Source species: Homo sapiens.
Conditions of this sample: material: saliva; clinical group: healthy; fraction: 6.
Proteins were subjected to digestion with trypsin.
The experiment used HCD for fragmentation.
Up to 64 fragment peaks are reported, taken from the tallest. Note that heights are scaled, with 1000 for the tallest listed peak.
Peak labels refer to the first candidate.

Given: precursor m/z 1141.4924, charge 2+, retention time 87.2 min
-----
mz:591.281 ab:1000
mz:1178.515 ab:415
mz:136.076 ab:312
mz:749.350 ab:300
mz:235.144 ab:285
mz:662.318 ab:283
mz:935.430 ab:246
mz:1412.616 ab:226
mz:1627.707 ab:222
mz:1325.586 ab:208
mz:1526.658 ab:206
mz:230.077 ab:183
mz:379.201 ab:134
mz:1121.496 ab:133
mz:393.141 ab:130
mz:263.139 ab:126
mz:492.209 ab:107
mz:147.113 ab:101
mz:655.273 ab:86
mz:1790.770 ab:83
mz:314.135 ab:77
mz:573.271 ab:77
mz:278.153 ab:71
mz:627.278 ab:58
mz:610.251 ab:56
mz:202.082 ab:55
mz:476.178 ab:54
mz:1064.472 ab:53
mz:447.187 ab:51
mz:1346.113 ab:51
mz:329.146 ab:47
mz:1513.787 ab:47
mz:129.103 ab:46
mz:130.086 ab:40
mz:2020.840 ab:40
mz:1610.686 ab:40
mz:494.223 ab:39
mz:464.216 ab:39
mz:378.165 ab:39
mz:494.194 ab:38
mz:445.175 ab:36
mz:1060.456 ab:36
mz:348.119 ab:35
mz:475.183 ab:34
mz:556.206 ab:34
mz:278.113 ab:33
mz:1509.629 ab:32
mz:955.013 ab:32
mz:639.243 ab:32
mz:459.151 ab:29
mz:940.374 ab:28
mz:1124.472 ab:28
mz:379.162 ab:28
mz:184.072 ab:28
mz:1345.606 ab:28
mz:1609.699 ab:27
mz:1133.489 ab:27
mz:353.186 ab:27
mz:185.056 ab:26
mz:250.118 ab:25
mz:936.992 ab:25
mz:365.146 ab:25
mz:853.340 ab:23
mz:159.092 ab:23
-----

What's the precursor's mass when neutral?
The neutral mass is 2280.970 Da, from (m/z − 1.00728) × 2.

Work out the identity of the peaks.
y1-H2O 129.103 | y1-NH3 130.086 | imm Y 136.076 | y1 147.113 | imm W 159.092 | internal-NS-H2O 184.072 | internal-NS 202.082 | internal-N(deam)N 230.077 | a2 235.144 | internal-NY-CO 250.118 | b2 263.139 | internal-NY 278.113 | y2 278.153 | internal-PDT 314.135 | internal-VN(deam)N 329.146 | b3 378.165 | internal-NYT 379.162 | y3 379.201 | internal-N(deam)NY 393.141 | internal-PDTM 445.175 | a4 464.216 | b4-NH3 475.183 | b4 492.209 | y4 494.223 | y5-H2O 573.271 | y5 591.281 | a5 627.278 | b5 655.273 | y6 662.318 | y7 749.350 | b7-NH3 853.340 | y8 935.430 | b8-NH3 940.374 | y9 1064.472 | y10 1121.496 | y11 1178.515 | y12 1325.586 | y13 1412.616 | y14-NH3 1509.629 | y14 1526.658 | y15-H2O 1609.699 | y15-NH3 1610.686 | y15 1627.707 | y16 1790.770

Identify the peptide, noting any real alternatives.
YVN(deam)NYTNSFGGEWSAPDTMK (prob. 0.95)